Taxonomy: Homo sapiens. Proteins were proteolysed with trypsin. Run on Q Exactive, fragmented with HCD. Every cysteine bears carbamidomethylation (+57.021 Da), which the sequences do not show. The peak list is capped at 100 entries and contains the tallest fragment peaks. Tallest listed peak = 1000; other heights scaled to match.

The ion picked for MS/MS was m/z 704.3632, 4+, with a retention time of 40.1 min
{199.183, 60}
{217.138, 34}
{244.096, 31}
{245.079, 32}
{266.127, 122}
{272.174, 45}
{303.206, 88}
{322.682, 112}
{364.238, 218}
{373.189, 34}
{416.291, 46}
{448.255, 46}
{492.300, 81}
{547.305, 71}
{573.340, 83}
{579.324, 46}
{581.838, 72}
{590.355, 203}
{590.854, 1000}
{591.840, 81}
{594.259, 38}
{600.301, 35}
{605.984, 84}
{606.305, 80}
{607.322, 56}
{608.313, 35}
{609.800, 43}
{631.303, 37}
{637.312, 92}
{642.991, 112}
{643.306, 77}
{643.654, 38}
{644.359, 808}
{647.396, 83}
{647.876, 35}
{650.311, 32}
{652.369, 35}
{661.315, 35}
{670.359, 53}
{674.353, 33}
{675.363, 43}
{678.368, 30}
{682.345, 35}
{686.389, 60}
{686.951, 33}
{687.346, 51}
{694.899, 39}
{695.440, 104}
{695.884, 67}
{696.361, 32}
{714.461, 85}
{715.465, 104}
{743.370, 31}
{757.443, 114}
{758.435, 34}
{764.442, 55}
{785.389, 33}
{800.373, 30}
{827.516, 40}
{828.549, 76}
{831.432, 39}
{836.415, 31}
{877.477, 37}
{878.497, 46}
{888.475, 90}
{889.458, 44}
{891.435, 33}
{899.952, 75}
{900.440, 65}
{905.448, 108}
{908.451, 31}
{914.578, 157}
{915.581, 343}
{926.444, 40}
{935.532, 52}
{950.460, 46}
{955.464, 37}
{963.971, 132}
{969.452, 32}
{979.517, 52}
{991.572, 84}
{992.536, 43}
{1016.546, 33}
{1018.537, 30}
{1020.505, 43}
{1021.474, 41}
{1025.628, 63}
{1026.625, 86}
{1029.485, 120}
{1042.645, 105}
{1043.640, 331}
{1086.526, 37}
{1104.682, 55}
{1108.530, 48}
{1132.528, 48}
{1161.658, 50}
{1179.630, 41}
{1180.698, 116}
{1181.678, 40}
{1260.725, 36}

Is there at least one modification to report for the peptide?
Negative.

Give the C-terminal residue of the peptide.
Arginine, written R.

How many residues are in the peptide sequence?
It contains 23 residues.

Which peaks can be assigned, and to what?
ion	m/z
y5	644.36
b16(2+)	963.97
b17(2+)	1029.49
y6	757.44
y5(2+)	322.68
b16(3+)	642.99
y7	888.48
b10-H2O(2+)	606.31
b15(2+)	899.95
y4	547.31
b9	1132.53
y2	272.17
b17-H2O(2+)	1020.51
b16-NH3(2+)	955.46
b15(3+)	600.30
internal-PFQ	373.19
b13(2+)	785.39
b15-NH3(2+)	891.44
y8	1016.55
b2	245.08
b6	743.37

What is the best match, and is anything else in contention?
DEVDRKPEYPKPDTQQMIPFQPR, secure, 99%

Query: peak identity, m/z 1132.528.
m/z 1132.528 is due to b9, that is, the first 9 residues (DEVDRKPEY), charge 1+.

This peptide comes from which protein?
Cleavage stimulation factor subunit 3 (CSTF3, Q12996), residues 573 to 595.

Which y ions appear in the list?
y2, y4, y5, y6, y7 and y8.